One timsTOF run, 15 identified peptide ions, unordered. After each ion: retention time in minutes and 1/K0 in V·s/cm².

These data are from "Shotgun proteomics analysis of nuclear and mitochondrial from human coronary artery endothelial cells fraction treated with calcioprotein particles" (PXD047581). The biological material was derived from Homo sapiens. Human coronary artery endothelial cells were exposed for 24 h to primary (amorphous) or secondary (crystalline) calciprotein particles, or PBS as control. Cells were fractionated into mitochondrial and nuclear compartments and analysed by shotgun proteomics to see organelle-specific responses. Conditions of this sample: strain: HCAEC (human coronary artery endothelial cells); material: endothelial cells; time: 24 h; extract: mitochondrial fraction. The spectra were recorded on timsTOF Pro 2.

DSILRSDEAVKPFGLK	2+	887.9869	34.2	1.134
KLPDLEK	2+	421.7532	11.1	0.790
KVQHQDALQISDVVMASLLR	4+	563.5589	45.0	0.870
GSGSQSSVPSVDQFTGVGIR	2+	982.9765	34.5	1.126
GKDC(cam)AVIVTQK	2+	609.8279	9.0	0.916
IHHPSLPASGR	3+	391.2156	8.8	0.761
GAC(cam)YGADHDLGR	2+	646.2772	9.2	0.947
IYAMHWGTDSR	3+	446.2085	19.5	0.776
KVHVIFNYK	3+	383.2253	13.1	0.753
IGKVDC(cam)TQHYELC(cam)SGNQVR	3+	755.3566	14.4	0.888
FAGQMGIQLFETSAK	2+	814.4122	40.6	1.064
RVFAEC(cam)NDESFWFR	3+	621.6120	34.2	0.832
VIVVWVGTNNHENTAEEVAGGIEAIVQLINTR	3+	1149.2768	53.9	1.152
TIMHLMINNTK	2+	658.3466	21.3	0.959
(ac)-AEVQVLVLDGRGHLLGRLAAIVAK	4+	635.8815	50.2	0.879